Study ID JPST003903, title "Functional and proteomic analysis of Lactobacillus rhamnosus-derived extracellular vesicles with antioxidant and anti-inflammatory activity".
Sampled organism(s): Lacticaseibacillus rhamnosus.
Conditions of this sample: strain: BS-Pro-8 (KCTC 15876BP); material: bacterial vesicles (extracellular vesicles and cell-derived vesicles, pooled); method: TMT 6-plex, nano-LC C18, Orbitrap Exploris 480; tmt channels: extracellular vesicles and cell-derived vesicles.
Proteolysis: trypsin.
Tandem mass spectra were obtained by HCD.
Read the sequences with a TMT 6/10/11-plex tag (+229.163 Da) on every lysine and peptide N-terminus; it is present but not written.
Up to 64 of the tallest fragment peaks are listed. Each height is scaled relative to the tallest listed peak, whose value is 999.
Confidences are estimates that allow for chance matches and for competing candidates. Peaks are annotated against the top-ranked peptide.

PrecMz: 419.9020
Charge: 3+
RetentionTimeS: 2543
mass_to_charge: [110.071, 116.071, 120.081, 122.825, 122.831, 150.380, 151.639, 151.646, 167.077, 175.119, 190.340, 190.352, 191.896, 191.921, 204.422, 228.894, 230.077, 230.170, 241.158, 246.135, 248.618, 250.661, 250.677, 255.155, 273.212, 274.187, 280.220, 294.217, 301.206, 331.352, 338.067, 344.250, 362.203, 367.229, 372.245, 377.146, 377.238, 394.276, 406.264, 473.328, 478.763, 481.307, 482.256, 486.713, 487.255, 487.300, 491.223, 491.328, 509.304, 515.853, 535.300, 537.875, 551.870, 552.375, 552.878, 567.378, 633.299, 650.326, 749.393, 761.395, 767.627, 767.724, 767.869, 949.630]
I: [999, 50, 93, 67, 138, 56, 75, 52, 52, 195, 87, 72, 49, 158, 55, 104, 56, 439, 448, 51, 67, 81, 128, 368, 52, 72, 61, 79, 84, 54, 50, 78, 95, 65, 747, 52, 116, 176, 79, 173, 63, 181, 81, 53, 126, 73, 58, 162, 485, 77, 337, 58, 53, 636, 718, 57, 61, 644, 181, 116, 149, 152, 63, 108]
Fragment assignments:
175.119	y1 +R
274.187	y2 +V
535.300	y4 +NF
650.326	y5 +D
749.393	y6 +V
301.206	b1 +A
372.245	b2 +A
509.304	b3 +H
255.155	b3²⁺
362.203	b5²⁺ +VD
633.299	y5-NH3
273.212	a1
344.250	a2
481.307	a3
230.077	internal DN
377.146	internal DNF
110.071	H immonium
120.081	F immonium
230.170	whole tag
Shortlist:
#1 AAHVDNFVR [99%]
Modified residues: only the fixed ones | Calculated mass: 1256.6829 Da | Matched intensity: 49% | Neutral mass: 1256.684 Da | Order not fixed by the main ion series: N6-F7